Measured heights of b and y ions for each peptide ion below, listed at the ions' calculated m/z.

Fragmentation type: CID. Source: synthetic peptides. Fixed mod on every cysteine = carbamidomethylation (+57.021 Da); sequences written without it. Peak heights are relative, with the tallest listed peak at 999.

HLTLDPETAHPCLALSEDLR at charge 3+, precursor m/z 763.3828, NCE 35
251.15	190	b2
288.20	270	y2
290.66	40	b5++
310.16	10	y5++
352.20	40	b3
402.22	10	y7++
403.23	20	y3
454.23	10	b8++
465.28	20	b4
489.75	10	b9++
532.27	20	y4
538.77	20	y9++
558.28	70	b10++
580.31	270	b5
587.30	160	y10++
606.80	30	b11++
619.30	40	y5
655.83	40	y11++
677.36	50	b6
686.82	30	b12++
691.35	20	y12++
732.39	60	y6
741.87	120	y13++
743.36	50	b13++
778.88	30	b14++
803.43	50	y7
806.40	50	b7
835.42	40	b15++
854.92	879	y15++
878.94	10	b16++
907.45	30	b8
912.43	170	y16++
916.51	50	y8
943.46	80	b17++
968.98	200	y17++
978.49	80	b9
1000.97	460	b18++
1019.50	999	y18++
1057.51	20	b19++
1076.54	190	y9
1115.55	90	b10
1173.59	240	y10
1310.65	30	y11
1381.69	20	y12

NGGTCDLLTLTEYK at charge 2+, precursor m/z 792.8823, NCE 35
229.09	10	b3
310.18	170	y2
330.14	60	b4
439.22	170	y3
490.17	20	b5
490.79	10	y8++
540.27	629	y4
605.20	80	b6
628.32	50	y10++
653.35	370	y5
678.84	70	y11++
707.35	60	y12++
718.28	90	b7
735.86	60	y13++
754.40	999	y6
831.37	120	b8
867.48	579	y7
932.41	70	b9
980.57	220	y8
1045.50	90	b10
1095.59	260	y9
1146.55	70	b11
1255.62	410	y10
1275.59	50	b12
1356.67	100	y11
1413.69	60	y12
1438.65	40	b13

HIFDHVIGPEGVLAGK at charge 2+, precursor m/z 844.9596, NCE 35
251.15	70	b2
275.17	50	y3
388.26	100	y4
398.22	40	b3
487.32	30	y5
513.25	270	b4
544.35	120	y6
573.29	20	b10++
588.84	40	y12++
601.80	150	b11++
646.35	30	y13++
650.30	150	b5
651.34	200	b12++
673.39	20	y7
707.88	210	b13++
719.89	120	y14++
743.40	290	b14++
749.37	609	b6
770.44	250	y8
771.91	130	b15++
776.43	150	y15++
827.46	999	y9
862.46	450	b7
919.48	190	b8
940.55	699	y10
1016.53	30	b9
1039.61	260	y11
1145.57	110	b10
1176.67	480	y12
1202.60	30	b11
1291.70	140	y13
1301.66	150	b12
1414.75	120	b13
1438.77	420	y14
1485.78	90	b14
1542.81	20	b15

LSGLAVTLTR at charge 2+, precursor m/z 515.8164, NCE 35
175.12	70	y1
201.12	140	b2
258.14	160	b3
276.17	200	y2
371.23	310	b4
389.25	200	y3
415.76	20	y8++
442.27	380	b5
459.27	40	y9++
490.30	739	y4
541.33	310	b6
589.37	809	y5
642.38	90	b7
660.40	999	y6
755.47	90	b8
773.49	70	y7
830.51	450	y8
856.51	30	b9
917.54	90	y9

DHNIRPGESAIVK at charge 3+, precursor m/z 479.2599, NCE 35
400.73	53	y8++
535.32	263	y10++
539.26	210	b10++
592.34	999	y11++
595.80	263	b11++
636.32	263	b5
645.33	158	b12++
800.45	105	y8

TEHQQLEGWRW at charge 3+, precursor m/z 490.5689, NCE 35
205.10	50	y1
231.10	20	b2
274.14	20	y3++
302.65	70	y4++
312.64	70	b5++
361.20	130	y2
367.17	50	y5++
368.16	50	b3
369.18	230	b6++
423.72	70	y6++
433.70	410	b7++
462.21	110	b8++
496.22	20	b4
547.28	130	y3
551.78	30	y8++
555.25	10	b9++
604.30	999	y4
620.30	80	y9++
624.27	220	b5
633.30	100	b10++
733.34	480	y5
737.36	130	b6
846.43	40	y6
866.40	30	b7

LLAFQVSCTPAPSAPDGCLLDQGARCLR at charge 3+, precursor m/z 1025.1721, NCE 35
338.19	10	y5++
430.73	80	y7++
445.28	20	b4
488.24	40	y8++
544.79	30	y9++
573.34	40	b5
601.33	20	y10++
672.41	100	b6
675.37	30	y5
681.34	20	y11++
709.85	200	y12++
732.39	20	y6
759.44	50	b7
767.37	30	y13++
815.89	230	y14++
851.41	70	y15++
860.45	200	y7
894.93	50	y16++
919.47	80	b8
943.45	539	y17++
975.48	50	y8
978.97	60	y18++
1078.02	170	y20++
1088.56	20	y9
1158.04	340	y21++
1188.61	90	b11
1201.65	999	y10
1251.09	480	y23++
1285.66	30	b12
1313.64	20	b25++
1315.12	170	y24++
1361.68	10	y11
1372.69	20	b13
1388.65	80	y25++
1393.66	20	b26++
1418.70	70	y12
1424.17	90	y26++
1443.73	30	b14